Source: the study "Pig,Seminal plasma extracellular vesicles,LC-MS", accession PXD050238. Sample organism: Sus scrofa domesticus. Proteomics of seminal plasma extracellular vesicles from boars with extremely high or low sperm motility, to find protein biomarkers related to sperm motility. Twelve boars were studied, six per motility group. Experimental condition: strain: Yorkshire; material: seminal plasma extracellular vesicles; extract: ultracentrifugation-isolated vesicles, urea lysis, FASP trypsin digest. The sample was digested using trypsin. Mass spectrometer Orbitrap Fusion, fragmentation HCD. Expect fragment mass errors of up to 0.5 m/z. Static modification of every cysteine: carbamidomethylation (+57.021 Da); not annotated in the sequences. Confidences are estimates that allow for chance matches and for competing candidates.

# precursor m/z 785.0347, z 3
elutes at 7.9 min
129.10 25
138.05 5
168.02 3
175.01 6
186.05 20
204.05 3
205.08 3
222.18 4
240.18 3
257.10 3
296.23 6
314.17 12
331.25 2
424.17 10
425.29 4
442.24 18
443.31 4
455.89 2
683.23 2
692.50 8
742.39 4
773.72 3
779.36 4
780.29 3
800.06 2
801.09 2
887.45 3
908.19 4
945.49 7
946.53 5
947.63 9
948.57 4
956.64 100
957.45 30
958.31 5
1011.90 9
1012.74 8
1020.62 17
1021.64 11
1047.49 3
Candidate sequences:
1) KEEDSHTTLHETPTTGNHYR	low
Peak assignments:
129.10 25 n/a
138.05 5 n/a
168.02 3 n/a
175.01 6 y_1
186.05 20 n/a
204.05 3 n/a
205.08 3 n/a
222.18 4 n/a
240.18 3 b_2-H2O
257.10 3 n/a
296.23 6 n/a
314.17 12 n/a
331.25 2 n/a
424.17 10 n/a
425.29 4 n/a
442.24 18 n/a
443.31 4 n/a
455.89 2 n/a
683.23 2 n/a
692.50 8 n/a
742.39 4 n/a
773.72 3 n/a
779.36 4 n/a
780.29 3 n/a
800.06 2 n/a
801.09 2 n/a
887.45 3 n/a
908.19 4 n/a
945.49 7 y_8
946.53 5 y_8 M+1
947.63 9 n/a
948.57 4 n/a
956.64 100 n/a
957.45 30 n/a
958.31 5 n/a
1011.90 9 n/a
1012.74 8 n/a
1020.62 17 n/a
1021.64 11 n/a
1047.49 3 n/a